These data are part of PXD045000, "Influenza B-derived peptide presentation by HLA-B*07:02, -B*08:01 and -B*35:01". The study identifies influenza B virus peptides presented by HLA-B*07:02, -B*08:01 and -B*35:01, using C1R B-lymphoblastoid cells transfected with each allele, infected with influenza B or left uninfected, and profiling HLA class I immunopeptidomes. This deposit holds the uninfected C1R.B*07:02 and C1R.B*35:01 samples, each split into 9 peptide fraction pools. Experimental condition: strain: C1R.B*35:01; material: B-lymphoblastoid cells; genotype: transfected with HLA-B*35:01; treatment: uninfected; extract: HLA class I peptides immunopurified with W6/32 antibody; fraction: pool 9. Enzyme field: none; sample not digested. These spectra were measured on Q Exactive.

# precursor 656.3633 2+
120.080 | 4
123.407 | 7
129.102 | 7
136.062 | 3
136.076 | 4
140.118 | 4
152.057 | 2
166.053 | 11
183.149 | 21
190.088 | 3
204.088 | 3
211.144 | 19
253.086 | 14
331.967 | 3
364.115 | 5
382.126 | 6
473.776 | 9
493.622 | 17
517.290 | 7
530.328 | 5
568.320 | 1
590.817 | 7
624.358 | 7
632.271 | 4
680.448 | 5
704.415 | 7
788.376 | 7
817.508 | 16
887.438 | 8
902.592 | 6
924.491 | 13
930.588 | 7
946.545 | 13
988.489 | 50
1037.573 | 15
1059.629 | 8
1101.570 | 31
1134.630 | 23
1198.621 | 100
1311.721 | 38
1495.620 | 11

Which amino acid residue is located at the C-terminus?
It is methionine (M).

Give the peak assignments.
166.053 -> y1 | 253.086 -> y2 | 382.126 -> y3 | 632.271 -> y5 | 788.376 -> y6 | 887.438 -> y7 | 988.489 -> y8 | 1101.570 -> y9 | 1198.621 -> y10 | 211.144 -> b2 | 680.448 -> b6 | 817.508 -> b7 | 930.588 -> b8 | 1059.629 -> b9 | 530.328 -> b9^2 | 364.115 -> y3-18 | 924.491 -> y8-64 | 1037.573 -> y9-64 | 1134.630 -> y10-64 | 590.817 -> y10-18^2 | 183.149 -> a2 | 902.592 -> a8 | 624.358 -> prec-64^2

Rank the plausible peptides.
IPITVRHIESM(ox) (99%)